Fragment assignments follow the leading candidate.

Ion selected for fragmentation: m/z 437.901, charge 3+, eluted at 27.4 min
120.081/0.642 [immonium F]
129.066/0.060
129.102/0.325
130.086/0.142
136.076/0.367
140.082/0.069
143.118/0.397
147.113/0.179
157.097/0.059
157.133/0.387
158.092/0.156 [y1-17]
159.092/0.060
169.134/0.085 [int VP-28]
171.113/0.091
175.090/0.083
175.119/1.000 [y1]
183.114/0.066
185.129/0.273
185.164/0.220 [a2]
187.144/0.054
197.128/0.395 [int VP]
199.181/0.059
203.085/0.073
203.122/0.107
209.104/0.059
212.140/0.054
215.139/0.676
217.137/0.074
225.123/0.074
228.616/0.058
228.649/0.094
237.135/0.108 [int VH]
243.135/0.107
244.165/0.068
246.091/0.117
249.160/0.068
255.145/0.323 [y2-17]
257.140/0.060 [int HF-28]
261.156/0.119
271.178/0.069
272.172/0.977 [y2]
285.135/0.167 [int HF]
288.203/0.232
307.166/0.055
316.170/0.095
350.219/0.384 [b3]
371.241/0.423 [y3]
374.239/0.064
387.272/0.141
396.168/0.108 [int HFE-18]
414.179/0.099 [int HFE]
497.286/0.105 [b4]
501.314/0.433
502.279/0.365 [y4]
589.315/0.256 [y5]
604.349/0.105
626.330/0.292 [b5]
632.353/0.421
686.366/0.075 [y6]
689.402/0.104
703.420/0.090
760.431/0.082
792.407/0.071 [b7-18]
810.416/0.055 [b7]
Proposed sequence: LVHFEPSMVPR
ID confidence: near certain, 99%
Other possibilities: none
Molecular formula: C60H94N16O15S | Matched intensity: 50% | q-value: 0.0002 | Species: Gallus gallus | Order not shown by the fragments: L1-H3

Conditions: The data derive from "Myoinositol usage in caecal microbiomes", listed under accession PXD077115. Origin (species): Gallus gallus. Sample details: material: enrichment culture cell pellet from caecal digesta; treatment: 13C-labelled myo-inositol, 1 mM; dose: 1 mM; time: 8 hour incubation; medium: anaerobic minimal medium, 39 °C. The digest was prepared with trypsin. Fragmentation was carried out by HCD, with Q Exactive HF as the instrument.